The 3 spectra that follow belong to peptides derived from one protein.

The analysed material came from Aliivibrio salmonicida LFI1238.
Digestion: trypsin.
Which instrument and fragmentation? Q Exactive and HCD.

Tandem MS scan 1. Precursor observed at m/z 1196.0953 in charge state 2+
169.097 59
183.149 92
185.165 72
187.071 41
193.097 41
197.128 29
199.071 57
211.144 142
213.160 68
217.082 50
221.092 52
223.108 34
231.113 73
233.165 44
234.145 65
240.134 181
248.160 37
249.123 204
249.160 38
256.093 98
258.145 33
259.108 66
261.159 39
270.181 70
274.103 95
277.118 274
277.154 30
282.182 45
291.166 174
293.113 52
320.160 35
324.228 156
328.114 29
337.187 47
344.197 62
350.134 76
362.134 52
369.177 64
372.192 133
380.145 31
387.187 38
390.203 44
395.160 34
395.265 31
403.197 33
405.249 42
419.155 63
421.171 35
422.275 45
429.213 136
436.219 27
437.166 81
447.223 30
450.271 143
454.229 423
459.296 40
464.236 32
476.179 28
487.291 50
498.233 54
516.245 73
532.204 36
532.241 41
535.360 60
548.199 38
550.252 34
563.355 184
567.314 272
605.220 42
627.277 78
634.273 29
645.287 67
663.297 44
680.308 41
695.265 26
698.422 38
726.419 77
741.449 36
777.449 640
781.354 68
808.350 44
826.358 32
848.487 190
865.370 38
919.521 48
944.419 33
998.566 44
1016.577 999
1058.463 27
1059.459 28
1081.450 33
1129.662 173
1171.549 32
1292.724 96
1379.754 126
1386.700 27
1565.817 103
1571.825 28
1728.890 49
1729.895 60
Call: EFIGSEYGESYLPAAPIIYGSK
P(correct): 0.99
Marked peaks:
169.097	int. PA
183.149	int. LP-CO
187.071	int. GE
193.097	int. YG-CO
199.071	int. SE-H2O
211.144	int. LP
217.082	int. SE
221.092	int. YG
233.165	int. FI-CO
234.145	y2
240.134	int. PAA
249.123	a2
249.160	int. YL-CO
256.093	int. GSE-H2O
258.145	int. IGS
259.108	b2-H2O
261.159	int. FI
274.103	int. GSE
277.118	b2
277.154	int. YL
282.182	int. LPA
291.166	y3
293.113	int. EY
324.228	int. PII
337.187	int. PAAP
350.134	int. EYG
362.134	int. SEY-H2O
372.192	b3-H2O
380.145	int. SEY
387.187	int. IGSE
390.203	b3
395.265	int. APII
429.213	b4-H2O
436.219	y4-H2O
437.166	int. GSEY
447.223	b4
450.271	int. PAAPI
454.229	y4
487.291	int. PIIY
516.245	b5-H2O
563.355	int. PAAPII
567.314	y5
645.287	b6-H2O
663.297	b6
777.449	y7
808.350	b7-H2O
826.358	b7
848.487	y8
865.370	b8-H2O
919.521	y9
998.566	y10-H2O
1016.577	y10
1081.450	b10-H2O
1129.662	y11
1292.724	y12
1379.754	y13
1565.817	y15
1728.890	y16
1729.895	y16+i

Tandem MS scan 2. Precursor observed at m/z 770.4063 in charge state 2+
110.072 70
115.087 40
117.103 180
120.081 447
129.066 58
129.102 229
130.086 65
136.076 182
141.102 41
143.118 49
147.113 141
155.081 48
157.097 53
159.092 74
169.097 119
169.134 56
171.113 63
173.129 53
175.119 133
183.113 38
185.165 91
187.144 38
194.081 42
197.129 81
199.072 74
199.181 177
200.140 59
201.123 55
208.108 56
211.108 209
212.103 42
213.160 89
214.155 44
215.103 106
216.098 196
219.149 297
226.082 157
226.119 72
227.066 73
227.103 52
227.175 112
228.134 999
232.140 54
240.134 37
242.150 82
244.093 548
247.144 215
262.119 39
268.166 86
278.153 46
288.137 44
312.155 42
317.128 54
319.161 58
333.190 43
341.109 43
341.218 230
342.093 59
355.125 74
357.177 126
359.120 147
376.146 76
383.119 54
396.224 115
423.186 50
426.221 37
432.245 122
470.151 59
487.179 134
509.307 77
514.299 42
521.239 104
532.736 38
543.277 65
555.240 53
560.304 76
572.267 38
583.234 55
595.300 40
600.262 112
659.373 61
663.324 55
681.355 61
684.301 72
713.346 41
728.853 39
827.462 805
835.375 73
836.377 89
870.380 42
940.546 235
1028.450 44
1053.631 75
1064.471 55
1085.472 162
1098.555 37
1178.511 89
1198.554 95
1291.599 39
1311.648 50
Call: NEDQLLPAVQLGDK
P(correct): 0.99
Marked peaks:
129.102	y1-H2O
130.086	y1-NH3
147.113	y1
216.098	a2
226.082	b2-H2O
227.066	b2-NH3
244.093	b2
268.166	int. PAV
319.161	y3
341.109	b3-H2O
342.093	b3-NH3
357.177	int. DQL
359.120	b3
396.224	int. PAVQ
432.245	y4
470.151	b4-NH3
487.179	b4
509.307	int. PAVQL
543.277	y5-NH3
560.304	y5
572.267	a5
583.234	b5-NH3
600.262	b5
659.373	y6
713.346	b6
827.462	y8
940.546	y9
1053.631	y10
Probable second peptide in the scan: VQIIGGTWYGGEMK, 2+, precursor 769.89. Ions: b2 228.134, y2 278.153, b3 341.218, y5 521.239, y6 684.301, y7 870.380, y9 1028.450, y10 1085.472, y11 1198.554, y12 1311.648

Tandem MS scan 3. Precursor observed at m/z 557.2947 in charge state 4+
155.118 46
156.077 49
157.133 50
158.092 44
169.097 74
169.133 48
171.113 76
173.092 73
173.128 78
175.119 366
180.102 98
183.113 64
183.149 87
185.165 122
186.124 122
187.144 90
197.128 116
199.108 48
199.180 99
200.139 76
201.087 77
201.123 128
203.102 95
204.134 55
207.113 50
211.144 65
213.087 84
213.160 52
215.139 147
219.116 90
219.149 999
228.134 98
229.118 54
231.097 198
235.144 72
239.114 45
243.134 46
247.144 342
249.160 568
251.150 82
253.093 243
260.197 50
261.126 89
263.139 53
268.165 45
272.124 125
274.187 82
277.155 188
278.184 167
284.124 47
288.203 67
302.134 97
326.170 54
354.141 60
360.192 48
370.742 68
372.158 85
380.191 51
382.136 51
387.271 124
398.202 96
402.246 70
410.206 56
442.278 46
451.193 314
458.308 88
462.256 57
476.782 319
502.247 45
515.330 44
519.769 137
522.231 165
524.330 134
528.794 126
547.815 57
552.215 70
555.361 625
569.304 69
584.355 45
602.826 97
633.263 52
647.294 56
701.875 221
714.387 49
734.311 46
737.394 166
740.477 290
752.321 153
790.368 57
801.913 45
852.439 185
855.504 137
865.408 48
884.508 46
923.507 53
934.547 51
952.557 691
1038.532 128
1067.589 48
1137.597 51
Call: FVYLTEAPTHDPDGKPAVIR
P(correct): 0.99
Marked peaks:
158.092	y1-NH3
169.097	int. AP
171.113	int. AV
173.092	int. EA-CO
175.119	y1
185.165	int. VI-CO
186.124	int. GK
187.144	int. LT-CO
197.128	int. LT-H2O
199.108	int. PT
201.087	int. EA
203.102	int. TE-CO
213.087	int. DP
213.160	int. VI
215.139	int. LT
219.149	a2
231.097	int. TE
235.144	int. VY-CO
239.114	int. TH
247.144	b2
249.160	int. YL-CO
253.093	int. HD
263.139	int. VY
268.165	int. PAV
277.155	int. YL
278.184	y5(2+)
284.124	int. TEA-H2O
288.203	y2
302.134	int. TEA
354.141	int. THD
370.742	y7(2+)
387.271	y3
398.202	int. PDGK
410.206	b3
451.193	int. PTHD
458.308	y4
476.782	y9(2+)
555.361	y5
602.826	y11(2+)
701.875	y13(2+)
737.394	y14(2+)
740.477	y7
801.913	y15(2+)
852.439	y16(2+)
855.504	y8
934.547	y9-H2O
952.557	y9
1067.589	y10
Probable second peptide in the scan: AAEIM(+15.99)VDGDQVHLVR, 3+, precursor 556.95. Ions: b3 272.124, y2 274.187, y4 524.330, y8 923.507, y9 1038.532, y10 1137.597

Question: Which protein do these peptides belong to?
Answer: DNA topoisomerase 1 (topA, B6EJI6).

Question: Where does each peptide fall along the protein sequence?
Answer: EFIGSEYGESYLPAAPIIYGSK (343-364), NEDQLLPAVQLGDK (450-463), FVYLTEAPTHDPDGKPAVIR (815-834).

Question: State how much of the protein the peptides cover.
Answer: Coverage 6% (56/879 residues).